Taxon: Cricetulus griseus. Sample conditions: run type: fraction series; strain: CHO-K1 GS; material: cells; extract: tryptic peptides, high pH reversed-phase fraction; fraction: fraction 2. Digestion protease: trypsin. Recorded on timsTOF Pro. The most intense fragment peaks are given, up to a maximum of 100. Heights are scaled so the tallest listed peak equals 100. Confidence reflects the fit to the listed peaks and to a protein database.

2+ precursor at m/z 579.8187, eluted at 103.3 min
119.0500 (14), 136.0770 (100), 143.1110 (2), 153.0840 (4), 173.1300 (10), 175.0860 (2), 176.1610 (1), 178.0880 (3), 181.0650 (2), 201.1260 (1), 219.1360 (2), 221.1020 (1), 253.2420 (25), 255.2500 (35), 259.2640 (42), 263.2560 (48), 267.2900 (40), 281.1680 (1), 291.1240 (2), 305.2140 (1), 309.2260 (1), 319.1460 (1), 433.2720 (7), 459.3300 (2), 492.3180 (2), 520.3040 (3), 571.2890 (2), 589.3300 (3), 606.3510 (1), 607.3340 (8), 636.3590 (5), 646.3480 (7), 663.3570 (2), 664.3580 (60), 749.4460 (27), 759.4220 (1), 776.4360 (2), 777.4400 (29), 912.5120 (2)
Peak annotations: 219.1360 = y2 +SL, 433.2720 = b1 +(+304.21)-Q, 520.3040 = b2 +S, 607.3340 = b3 +S, 664.3580 = b4 +G, 777.4400 = b5 +L, 201.1260 = y2-H2O, 589.3300 = b3-H2O, 646.3480 = b4-H2O, 636.3590 = a4, 749.4460 = a5, 136.0770 = immonium Y, 305.2140 = whole tag
Best hit: (+304.21)-QSSGLYSL
Match confidence: 99%
Elemental formula: C45[13C]7H84N10[15N]2O17
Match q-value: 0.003
Neutral mass: 1157.623 Da
Termini: one end was not made by the enzyme
Order not shown by the fragments: S7-L8